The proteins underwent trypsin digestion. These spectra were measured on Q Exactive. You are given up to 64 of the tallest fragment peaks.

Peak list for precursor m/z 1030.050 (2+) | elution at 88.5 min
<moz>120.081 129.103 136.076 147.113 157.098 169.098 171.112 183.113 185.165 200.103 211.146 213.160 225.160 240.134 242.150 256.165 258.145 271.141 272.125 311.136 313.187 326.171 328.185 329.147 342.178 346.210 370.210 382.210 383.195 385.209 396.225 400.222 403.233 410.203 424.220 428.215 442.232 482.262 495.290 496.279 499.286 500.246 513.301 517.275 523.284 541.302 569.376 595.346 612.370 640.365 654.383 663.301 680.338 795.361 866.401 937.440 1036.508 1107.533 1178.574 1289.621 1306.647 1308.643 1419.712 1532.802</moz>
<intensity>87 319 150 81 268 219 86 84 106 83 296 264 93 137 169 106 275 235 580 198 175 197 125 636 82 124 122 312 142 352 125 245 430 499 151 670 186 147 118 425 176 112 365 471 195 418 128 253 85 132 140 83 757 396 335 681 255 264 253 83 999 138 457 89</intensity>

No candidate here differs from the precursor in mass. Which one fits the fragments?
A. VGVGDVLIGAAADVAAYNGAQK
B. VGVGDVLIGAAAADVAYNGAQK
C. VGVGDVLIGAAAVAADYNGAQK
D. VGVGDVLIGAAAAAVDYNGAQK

VGVGDVLIGAAAVAADYNGAQK, choice C. Counting the matched b and y ions gives 16 for A, 16 for B, 19 for C and 17 for D.

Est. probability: 99%
Fragment matches: y14 at 1306.647, y6 at 680.338, y9 at 937.440, b5 at 428.215, int GVGD at 329.147, int VGD at 272.125, b5-H2O at 410.203, y5 at 517.275, y15 at 1419.712, y4 at 403.233, y7 at 795.361, int GDVL at 385.209, y8 at 866.401, a2 at 129.103, y2-NH3 at 258.145, b2 at 157.098, int VL at 213.160, y11 at 1107.533, y10 at 1036.508, y12 at 1178.574, a5 at 400.222, int GAAA at 271.141, b4 at 313.187, int IGA at 242.150, imm. Y at 136.076, b7 at 640.365, int DVL at 328.185, y3 at 346.210, y5-NH3 at 500.246, b3 at 256.165, int VL-CO at 185.165, y16 at 1532.802, int IG at 171.112, a7 at 612.370, int AQ at 200.103, y14-NH3 at 1289.621, y6-NH3 at 663.301, y1 at 147.113